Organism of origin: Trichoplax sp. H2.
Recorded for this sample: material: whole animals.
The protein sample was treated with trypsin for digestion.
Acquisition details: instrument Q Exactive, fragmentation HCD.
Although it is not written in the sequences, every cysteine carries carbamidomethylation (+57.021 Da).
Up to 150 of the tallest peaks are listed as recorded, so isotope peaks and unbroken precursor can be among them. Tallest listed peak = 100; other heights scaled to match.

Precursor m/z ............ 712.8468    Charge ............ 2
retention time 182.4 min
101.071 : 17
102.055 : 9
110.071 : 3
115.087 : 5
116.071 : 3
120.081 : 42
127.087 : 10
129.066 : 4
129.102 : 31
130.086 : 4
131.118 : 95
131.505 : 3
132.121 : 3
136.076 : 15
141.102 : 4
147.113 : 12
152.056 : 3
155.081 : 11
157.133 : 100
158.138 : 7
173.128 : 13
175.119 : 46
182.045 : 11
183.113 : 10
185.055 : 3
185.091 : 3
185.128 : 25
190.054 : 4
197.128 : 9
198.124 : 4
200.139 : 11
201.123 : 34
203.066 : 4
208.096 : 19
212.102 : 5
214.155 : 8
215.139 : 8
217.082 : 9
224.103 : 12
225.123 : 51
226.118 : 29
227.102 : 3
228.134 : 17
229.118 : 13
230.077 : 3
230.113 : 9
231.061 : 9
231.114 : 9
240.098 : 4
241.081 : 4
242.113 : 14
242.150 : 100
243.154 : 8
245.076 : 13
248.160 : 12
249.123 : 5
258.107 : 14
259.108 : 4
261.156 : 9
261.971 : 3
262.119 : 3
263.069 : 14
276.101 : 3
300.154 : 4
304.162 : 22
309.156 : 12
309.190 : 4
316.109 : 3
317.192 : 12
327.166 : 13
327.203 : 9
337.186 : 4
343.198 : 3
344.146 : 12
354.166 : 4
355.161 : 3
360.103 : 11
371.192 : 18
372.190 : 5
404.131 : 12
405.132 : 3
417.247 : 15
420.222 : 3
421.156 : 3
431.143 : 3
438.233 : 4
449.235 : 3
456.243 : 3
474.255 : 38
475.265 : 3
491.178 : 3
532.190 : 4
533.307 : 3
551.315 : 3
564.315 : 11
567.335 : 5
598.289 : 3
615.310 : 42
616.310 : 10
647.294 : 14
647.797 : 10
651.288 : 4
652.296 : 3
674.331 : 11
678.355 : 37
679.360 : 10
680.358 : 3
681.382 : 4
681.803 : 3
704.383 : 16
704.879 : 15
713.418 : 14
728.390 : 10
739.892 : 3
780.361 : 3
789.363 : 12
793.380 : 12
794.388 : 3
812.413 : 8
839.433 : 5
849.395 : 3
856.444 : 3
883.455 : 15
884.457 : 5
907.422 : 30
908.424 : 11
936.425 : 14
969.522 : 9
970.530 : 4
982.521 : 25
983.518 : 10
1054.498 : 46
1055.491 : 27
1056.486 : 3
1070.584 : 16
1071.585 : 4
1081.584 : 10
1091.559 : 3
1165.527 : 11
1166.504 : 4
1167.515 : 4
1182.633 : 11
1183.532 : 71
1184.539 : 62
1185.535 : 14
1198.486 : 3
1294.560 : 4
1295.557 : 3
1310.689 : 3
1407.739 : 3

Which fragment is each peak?
Q immonium = 101.071, E immonium = 102.055, F immonium = 120.081, y1 = 175.119, a2 = 214.155, b2-NH3 = 225.123, b2 = 242.150, b2 isotope = 243.154, y2 = 304.162, a3 = 343.198, b3-NH3 = 354.166, b3 = 371.192, y3 = 417.247, y4 = 564.315, y10-H2O++ = 647.294, y10-H2O++ isotope = 647.797, y5 = 678.355, y5 isotope = 679.360, y5 2nd isotope = 680.358, y6 = 793.380, y6 isotope = 794.388, y7 = 907.422, y7 isotope = 908.424, y8 = 1054.498, y9-H2O = 1165.527, y9-NH3 = 1166.504, y9-NH3 isotope = 1167.515, y9 = 1183.532, y9 isotope = 1184.539, y9 2nd isotope = 1185.535, y10-NH3 = 1294.560, y10-NH3 isotope = 1295.557

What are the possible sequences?
LQEFNDNFIER (confidence 99%)
Probably mixed in: GPSLTIQIPQENK, charge 2, m/z 712.89; its peaks: y1 = 147.113, b2 = 155.081, b3 = 242.113, y2 = 261.156, b5 = 456.243, y5 = 615.310, y6 = 728.390, y9 = 1070.584